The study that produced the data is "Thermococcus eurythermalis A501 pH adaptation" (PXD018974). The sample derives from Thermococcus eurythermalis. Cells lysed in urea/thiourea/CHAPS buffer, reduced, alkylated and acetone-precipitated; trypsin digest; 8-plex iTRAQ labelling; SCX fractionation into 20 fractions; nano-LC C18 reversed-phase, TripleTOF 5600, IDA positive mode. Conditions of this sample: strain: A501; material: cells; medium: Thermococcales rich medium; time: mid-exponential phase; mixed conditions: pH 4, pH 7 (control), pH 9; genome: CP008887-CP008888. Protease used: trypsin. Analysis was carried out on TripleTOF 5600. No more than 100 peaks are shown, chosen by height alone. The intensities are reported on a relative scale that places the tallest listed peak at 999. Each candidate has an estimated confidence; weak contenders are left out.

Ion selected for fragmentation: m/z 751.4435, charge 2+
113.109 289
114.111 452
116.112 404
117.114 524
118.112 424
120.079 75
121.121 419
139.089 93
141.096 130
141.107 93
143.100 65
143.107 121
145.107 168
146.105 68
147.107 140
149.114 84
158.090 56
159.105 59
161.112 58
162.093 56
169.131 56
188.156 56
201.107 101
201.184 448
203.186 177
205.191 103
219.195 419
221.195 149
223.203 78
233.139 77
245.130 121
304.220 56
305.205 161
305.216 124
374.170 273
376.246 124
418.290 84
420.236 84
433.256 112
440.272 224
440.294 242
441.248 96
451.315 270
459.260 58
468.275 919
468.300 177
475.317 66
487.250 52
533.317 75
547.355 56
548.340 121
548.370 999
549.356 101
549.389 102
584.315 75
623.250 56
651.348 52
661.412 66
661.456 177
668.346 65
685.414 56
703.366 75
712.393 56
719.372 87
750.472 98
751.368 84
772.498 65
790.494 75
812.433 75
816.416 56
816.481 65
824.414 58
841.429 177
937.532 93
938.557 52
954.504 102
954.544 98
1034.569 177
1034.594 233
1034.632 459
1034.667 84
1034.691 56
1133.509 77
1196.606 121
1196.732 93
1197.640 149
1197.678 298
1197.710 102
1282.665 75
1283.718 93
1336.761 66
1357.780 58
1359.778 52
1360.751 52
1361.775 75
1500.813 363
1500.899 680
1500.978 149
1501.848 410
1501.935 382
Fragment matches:
451.315  y1
548.370  y2
661.456  y3
790.494  y4
937.532  y5
1034.632  y6
468.275  b1
712.393  b3
841.429  b4
954.504  b5
772.498  y4-H2O
440.272  a1
374.170  int. PFE
487.250  int. PFEI
305.216  tag ion
113.109  tag reporter
114.111  tag reporter
116.112  tag reporter
117.114  tag reporter
118.112  tag reporter
121.121  tag reporter
Match: [+304.2054]-YPFEIPK[+304.2054]
Assignment confidence: very high
Modified residues: an iTRAQ 8-plex tag on the N-terminus and an iTRAQ 8-plex tag on K7 | Calculated mass: 1500.8802 Da | Mass error: -5.1 ppm | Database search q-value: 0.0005 | Protein: Bacteriocin (TEU_08990, A0A097QVF8) | Location: 5-11 | Taxon: Thermococcus eurythermalis | Neutral mass: 1500.872 Da